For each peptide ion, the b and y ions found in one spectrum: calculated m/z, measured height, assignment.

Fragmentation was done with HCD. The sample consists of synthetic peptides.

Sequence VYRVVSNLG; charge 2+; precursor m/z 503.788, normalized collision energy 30
189.1234 16 <y2>; 263.1390 1 <b2>; 303.1663 1 <y3>; 309.1921 2 <b5++>; 352.7081 2 <b6++>; 390.1983 1 <y4>
409.7296 7 <b7++>; 419.2401 6 <b3>; 466.2716 5 <b8++>; 518.3085 5 <b4>; 617.3770 18 <b5>; 704.4090 10 <b6>
744.4363 4 <y7>; 818.4519 100 <b7>; 907.4996 3 <y8>

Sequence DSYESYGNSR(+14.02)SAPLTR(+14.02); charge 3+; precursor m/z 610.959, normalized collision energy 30
189.1346 3 <y1>; 203.0663 5 <b2>; 366.1296 3 <b3>; 458.2722 1 <y8++>; 495.1722 2 <b4>; 500.3191 3 <y4>
515.2936 2 <y9++>; 543.8044 22 <y10++>; 625.3360 27 <y11++>; 658.3882 2 <y6>; 668.8521 100 <y12++>; 733.3734 73 <y13++>
814.9050 26 <y14++>

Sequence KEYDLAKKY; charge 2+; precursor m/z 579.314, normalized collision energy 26
182.0812 9 <y1>; 258.1448 4 <b2>; 310.1761 33 <y2>; 421.2082 4 <b3>; 438.2711 5 <y3>; 488.7767 100 <b8++>
509.3082 4 <y4>; 515.2662 5 <y8++>; 536.2351 16 <b4>; 622.3923 11 <y5>; 649.3192 8 <b5>; 720.3563 14 <b6>
737.4192 5 <y6>; 848.4512 45 <b7>; 900.4825 26 <y7>; 976.5462 4 <b8>; 1029.5251 32 <y8>

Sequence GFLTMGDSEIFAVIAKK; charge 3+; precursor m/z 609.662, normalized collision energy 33
147.1128 12 <y1>; 205.0972 100 <b2>; 275.2078 17 <y2>; 315.2209 2 <y6++>; 318.1812 25 <b3>; 346.2449 31 <y3>
388.7551 6 <y7++>; 419.2289 12 <b4>; 445.2971 3 <y8++>; 459.3289 37 <y4>; 553.3344 11 <y10++>; 558.3973 23 <y5>
610.8479 5 <y11++>; 629.4344 41 <y6>; 639.3586 42 <y12++>; 704.8788 46 <y13++>; 755.4027 39 <y14++>; 776.5029 72 <y7>
811.9448 10 <y15++>; 889.5870 34 <y8>; 1018.6295 13 <y9>; 1051.4764 2 <b10>; 1105.6616 18 <y10>; 1220.6885 8 <y11>
1277.7100 42 <y12>; 1408.7505 7 <y13>

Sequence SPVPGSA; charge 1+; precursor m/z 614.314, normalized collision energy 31
177.0870 1 <y2>; 185.0921 3 <b2>; 284.1605 7 <b3>; 331.1612 100 <y4>; 381.2133 2 <b4>; 430.2296 8 <y5>
438.2347 2 <b5>; 525.2667 3 <b6>

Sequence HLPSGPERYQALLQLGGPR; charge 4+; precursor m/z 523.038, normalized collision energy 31
175.1190 5 <y1>; 250.1530 4 <y5++>; 251.1503 78 <b2>; 272.1717 5 <y2>; 295.1583 2 <b6++>; 329.1932 10 <y3>
370.7243 1 <y7++>; 386.2146 100 <y4>; 389.1965 4 <b10+++>; 412.8755 4 <b11+++>; 435.2350 1 <b4>; 492.2565 4 <b5>
499.2987 68 <y5>; 519.2618 4 <b9++>; 568.6458 2 <b15+++>; 583.2911 20 <b10++>; 618.8096 73 <b11++>; 627.3573 39 <y6>
651.3619 1 <y18+++>; 675.3517 77 <b12++>; 731.8937 27 <b13++>; 740.4413 14 <y7>; 795.9230 17 <b14++>; 871.4708 3 <y16++>

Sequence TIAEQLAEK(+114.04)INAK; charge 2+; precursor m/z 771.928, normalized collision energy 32
147.1128 27 <y1>; 215.1390 57 <b2>; 218.1499 11 <y2>; 286.1761 32 <b3>; 332.1928 29 <y3>; 415.2187 15 <b4>
445.2769 22 <y4>; 543.2773 14 <b5>; 606.3351 18 <b10++>; 664.8621 17 <y11++>; 687.4148 30 <y5>; 816.4574 47 <y6>
887.4945 100 <y7>; 1000.5786 78 <y8>; 1128.6372 31 <y9>; 1257.6797 23 <y10>; 1328.7168 49 <y11>

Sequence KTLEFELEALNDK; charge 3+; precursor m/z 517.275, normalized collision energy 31
147.1128 12 <y1>; 245.1370 2 <y4++>; 262.1397 19 <y2>; 280.6556 4 <y5++>; 343.2340 5 <b3>; 376.1827 44 <y3>
401.7189 2 <y7++>; 472.2766 23 <b4>; 489.2667 42 <y4>; 560.3038 100 <y5>; 619.3450 42 <b5>; 689.3464 80 <y6>
748.3876 82 <b6>; 802.4305 36 <y7>; 861.4716 29 <b7>; 931.4731 1 <y8>; 990.5142 9 <b8>; 1061.5514 2 <b9>

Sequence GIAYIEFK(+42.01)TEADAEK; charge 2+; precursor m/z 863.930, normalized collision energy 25
147.1128 7 <y1>; 171.1128 14 <b2>; 242.1499 45 <b3>; 276.1554 5 <y2>; 347.1925 10 <y3>; 405.2133 46 <b4>
462.2195 12 <y4>; 518.2973 18 <b5>; 533.2566 13 <y5>; 540.7640 3 <y9++>; 605.2853 3 <y10++>; 647.3399 11 <b6>
661.8273 10 <y11++>; 662.2991 15 <y6>; 743.3590 18 <y12++>; 763.3469 44 <y7>; 778.8776 7 <y13++>; 794.4083 10 <b7>
933.4524 37 <y8>; 964.5139 8 <b8>; 1065.5615 3 <b9>; 1080.5208 58 <y9>; 1194.6041 2 <b10>; 1209.5634 100 <y10>
1265.6412 2 <b11>; 1322.6475 48 <y11>; 1380.6682 2 <b12>; 1451.7053 1 <b13>; 1485.7108 12 <y12>; 1556.7479 7 <y13>
1580.7479 1 <b14>